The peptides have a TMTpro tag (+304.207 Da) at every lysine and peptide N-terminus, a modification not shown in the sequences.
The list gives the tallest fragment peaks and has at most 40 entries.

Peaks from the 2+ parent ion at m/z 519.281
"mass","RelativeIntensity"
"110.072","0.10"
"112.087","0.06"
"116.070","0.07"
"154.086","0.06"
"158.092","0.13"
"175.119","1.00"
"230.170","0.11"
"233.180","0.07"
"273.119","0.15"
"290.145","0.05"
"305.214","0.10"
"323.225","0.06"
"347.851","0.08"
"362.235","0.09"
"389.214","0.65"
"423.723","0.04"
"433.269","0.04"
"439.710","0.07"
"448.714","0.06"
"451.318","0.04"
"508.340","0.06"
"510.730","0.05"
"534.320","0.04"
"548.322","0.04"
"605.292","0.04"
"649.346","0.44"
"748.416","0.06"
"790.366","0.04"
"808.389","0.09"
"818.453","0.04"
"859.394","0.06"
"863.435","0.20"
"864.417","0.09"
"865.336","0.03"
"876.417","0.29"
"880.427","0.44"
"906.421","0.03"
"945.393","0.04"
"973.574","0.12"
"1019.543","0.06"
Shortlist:
1. GATDVDR [secure]
PTMs: only the fixed ones; Molecular formula: C36[13C]7H73N11[15N]2O16; Matched intensity: 58%; Bond coverage: 6 of 6; Observed mass: 1036.547 Da
Fragment assignments: y(1) = 175.12, y(3) = 389.21, b(4) = 649.35, b(6) = 863.44, y(2)-NH3 = 273.12, y(1)-NH3 = 158.09, whole tag = 305.21, b(1) = 362.24, b(5) = 748.42, imm(R-NH3) = 112.09, y(2) = 290.15, b(2) = 433.27, b(3) = 534.32, y(5) = 605.29

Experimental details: Sample origin: Mus musculus. The proteins had been digested by trypsin. Mass spectrometer used: Orbitrap Fusion Lumos.